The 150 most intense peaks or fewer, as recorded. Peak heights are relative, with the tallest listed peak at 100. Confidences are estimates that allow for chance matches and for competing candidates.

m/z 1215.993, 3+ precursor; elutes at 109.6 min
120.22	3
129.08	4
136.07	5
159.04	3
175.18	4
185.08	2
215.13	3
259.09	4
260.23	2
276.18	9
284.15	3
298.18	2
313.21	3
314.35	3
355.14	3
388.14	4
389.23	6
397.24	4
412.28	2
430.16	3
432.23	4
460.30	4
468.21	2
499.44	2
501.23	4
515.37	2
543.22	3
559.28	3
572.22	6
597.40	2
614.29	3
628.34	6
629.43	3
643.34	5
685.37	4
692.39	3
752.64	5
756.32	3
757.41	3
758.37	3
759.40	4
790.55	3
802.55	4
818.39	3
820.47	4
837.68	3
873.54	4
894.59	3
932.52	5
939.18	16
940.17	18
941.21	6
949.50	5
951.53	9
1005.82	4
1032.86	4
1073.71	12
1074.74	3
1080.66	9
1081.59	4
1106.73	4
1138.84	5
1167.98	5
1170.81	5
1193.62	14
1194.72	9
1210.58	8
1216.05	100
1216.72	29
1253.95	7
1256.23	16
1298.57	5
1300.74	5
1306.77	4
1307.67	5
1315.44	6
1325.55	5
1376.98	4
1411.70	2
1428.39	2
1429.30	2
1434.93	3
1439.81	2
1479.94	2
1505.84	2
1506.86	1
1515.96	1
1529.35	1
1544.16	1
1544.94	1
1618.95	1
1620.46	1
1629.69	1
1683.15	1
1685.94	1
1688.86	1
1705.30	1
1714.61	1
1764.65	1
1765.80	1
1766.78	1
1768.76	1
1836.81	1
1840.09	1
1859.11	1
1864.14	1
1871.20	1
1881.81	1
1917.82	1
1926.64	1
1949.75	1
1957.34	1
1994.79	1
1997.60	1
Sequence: FQLAVEALEQEKQGLQSQIAQILEGGQQLAHLK, probability 99%
Modifications: none
Theoretical neutral mass: 3644.9526 Da
Cleavages seen: 18 of 32
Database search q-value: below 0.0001
Source protein: Nestin (Nes, Q6P5H2)
Location: 261-293
Order not fixed by the main ion series: F1-Q2, L8-E9, Q10-Q18, G26-L29, L32-K33
Labelled peaks:
y_1-H2O: 129.08
b_2-NH3: 259.09
y_2: 260.23
b_2: 276.18
b_3: 389.23
y_3: 397.24
a_4: 432.23
b_4: 460.30
y_4: 468.21
b_9++: 501.23
b_5: 559.28
y_11++: 597.40
b_7: 759.40
y_7-NH3: 820.47
y_8: 894.59
y_9: 951.53
y_10: 1080.66
y_10 isotope: 1081.59
b_20++: 1106.73
b_21++: 1170.81
y_11: 1193.62
y_12: 1306.77
b_25++: 1376.98
y_13: 1434.93
y_27++: 1479.94
y_14: 1505.84
y_14 isotope: 1506.86
y_28++: 1544.16
y_15: 1618.95
y_30-H2O++: 1620.46
y_30++: 1629.69
y_31++: 1685.94

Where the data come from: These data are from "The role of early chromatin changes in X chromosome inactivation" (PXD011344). The material is from Mus musculus. Recorded for this sample: strain: TX1072 female embryonic stem cell line or derived clone; material: embryonic stem cell nuclear extract; extract: anti-FLAG immunoprecipitation, on-bead digest. Cleaved with trypsin. These are HCD spectra acquired on Orbitrap Fusion. Expect fragment mass errors of up to 0.5 m/z.